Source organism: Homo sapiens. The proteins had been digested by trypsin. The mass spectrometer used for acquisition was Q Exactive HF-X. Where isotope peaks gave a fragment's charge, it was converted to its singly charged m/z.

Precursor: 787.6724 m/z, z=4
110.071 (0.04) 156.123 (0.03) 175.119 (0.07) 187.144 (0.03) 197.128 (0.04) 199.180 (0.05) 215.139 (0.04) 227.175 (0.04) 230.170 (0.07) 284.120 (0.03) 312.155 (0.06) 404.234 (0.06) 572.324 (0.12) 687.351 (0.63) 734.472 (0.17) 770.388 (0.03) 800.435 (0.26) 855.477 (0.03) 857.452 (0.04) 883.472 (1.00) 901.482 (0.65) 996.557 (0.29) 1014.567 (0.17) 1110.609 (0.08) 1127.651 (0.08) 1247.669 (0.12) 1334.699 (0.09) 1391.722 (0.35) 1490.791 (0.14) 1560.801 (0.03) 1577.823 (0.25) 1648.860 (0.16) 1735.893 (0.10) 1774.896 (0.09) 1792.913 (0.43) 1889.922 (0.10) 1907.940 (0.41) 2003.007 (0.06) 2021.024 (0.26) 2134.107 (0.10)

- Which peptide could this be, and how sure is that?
  (+229.16)-SSPADITILLDGSASVGSHNFDTTK(+229.16)R, 0.99

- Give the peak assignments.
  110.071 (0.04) [H immonium] 156.123 (0.03) [?] 175.119 (0.07) [y1] 187.144 (0.03) [int(IT-CO)] 197.128 (0.04) [int(IT-H2O)] 199.180 (0.05) [int(IL-CO)] 215.139 (0.04) [int(IT)] 227.175 (0.04) [int(IL)] 230.170 (0.07) [whole tag] 284.120 (0.03) [?] 312.155 (0.06) [?] 404.234 (0.06) [b2] 572.324 (0.12) [b4] 687.351 (0.63) [b5] 734.472 (0.17) [y4] 770.388 (0.03) [?] 800.435 (0.26) [b6] 855.477 (0.03) [?] 857.452 (0.04) [?] 883.472 (1.00) [b7-H2O] 901.482 (0.65) [b7] 996.557 (0.29) [?] 1014.567 (0.17) [b8] 1110.609 (0.08) [y7] 1127.651 (0.08) [b9] 1247.669 (0.12) [y8] 1334.699 (0.09) [y9] 1391.722 (0.35) [y10] 1490.791 (0.14) [y11] 1560.801 (0.03) [y12-NH3] 1577.823 (0.25) [y12] 1648.860 (0.16) [y13] 1735.893 (0.10) [y14] 1774.896 (0.09) [y15-H2O] 1792.913 (0.43) [y15] 1889.922 (0.10) [y16-H2O] 1907.940 (0.41) [y16] 2003.007 (0.06) [y17-H2O] 2021.024 (0.26) [y17] 2134.107 (0.10) [y18]